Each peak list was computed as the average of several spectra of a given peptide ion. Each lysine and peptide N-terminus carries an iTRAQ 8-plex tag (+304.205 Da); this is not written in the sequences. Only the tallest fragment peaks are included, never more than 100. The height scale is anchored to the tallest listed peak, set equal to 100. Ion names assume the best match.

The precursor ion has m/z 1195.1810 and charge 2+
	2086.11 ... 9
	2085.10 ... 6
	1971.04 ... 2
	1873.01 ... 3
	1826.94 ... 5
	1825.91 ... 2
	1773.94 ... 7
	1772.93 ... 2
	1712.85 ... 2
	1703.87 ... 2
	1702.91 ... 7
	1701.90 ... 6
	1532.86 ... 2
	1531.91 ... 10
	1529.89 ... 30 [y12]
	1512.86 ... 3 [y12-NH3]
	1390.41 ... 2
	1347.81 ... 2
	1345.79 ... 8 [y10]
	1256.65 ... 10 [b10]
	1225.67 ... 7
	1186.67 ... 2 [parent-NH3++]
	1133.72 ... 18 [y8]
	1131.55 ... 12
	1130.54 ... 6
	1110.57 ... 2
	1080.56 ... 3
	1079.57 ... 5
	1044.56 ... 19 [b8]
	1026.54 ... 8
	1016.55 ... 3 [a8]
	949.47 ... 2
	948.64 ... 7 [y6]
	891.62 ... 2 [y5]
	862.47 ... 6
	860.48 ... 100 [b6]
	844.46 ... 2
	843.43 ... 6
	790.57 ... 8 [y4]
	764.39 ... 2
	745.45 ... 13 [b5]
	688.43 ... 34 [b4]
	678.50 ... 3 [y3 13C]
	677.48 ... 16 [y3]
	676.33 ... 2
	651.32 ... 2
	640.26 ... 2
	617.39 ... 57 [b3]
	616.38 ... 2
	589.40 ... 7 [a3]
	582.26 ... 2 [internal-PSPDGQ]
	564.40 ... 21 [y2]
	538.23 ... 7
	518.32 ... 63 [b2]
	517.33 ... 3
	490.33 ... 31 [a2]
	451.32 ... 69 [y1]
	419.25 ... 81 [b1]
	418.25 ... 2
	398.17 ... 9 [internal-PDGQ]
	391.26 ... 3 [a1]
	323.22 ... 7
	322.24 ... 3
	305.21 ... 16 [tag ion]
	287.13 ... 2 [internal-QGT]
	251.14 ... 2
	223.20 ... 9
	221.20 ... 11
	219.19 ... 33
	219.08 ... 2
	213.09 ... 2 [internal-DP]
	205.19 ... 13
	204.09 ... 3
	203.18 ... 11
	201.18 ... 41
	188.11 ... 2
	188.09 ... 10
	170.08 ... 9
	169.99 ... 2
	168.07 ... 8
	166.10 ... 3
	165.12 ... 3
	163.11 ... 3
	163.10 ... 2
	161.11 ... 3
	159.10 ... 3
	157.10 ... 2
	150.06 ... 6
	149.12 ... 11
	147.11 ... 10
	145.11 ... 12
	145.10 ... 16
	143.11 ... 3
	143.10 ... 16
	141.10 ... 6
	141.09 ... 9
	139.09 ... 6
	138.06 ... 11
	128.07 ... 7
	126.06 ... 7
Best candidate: NVVAGDPSPDGQGTLLIK (99%)
Mods: only the fixed ones
Molecular formula: C91[13C]14H177N27[15N]2O33
Calculated monoisotopic mass: 2388.3474 Da
Share of listed intensity explained: 58%
Order taken from the database: P7-S8, P9-D10, G11-Q12

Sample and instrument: Derived from Escherichia coli. The spectra were recorded with HCD fragmentation.